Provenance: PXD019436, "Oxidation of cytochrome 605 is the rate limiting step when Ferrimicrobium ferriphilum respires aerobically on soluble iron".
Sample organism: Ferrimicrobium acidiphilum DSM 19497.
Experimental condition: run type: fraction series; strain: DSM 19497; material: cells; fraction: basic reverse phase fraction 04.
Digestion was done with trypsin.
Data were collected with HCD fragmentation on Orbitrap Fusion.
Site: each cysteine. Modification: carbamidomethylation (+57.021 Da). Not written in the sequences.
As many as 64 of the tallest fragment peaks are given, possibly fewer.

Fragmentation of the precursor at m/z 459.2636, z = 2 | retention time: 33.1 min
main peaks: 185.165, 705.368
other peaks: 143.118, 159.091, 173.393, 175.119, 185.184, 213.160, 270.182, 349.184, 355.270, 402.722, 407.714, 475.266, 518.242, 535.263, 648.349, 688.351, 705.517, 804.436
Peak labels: W immonium at 159.09; y1 at 175.12; a2 at 185.17; b2 at 213.16; b3 at 270.18; y3 at 349.18; y7²⁺ at 402.72; y4-NH3 at 518.24; y4 at 535.26; y5 at 648.35; y6 at 705.37; y7 at 804.44
Sequences that fit: {"LVGLWSSR": "very strong"}
Mods: none
Elemental formula: C42H68N12O11
Monoisotopic mass: 916.5131 Da
Cleavages seen: 6 of 7
Source protein: UDP-N-acetylglucosamine--N-acetylmuramyl-(Pentapeptide) pyrophosphoryl-undecaprenol N-acetylglucosamine transferase (murG, A0A0D8FUK8)
Location: 132-139
Observed mass: 916.513 Da
Residues whose order the peaks leave open: none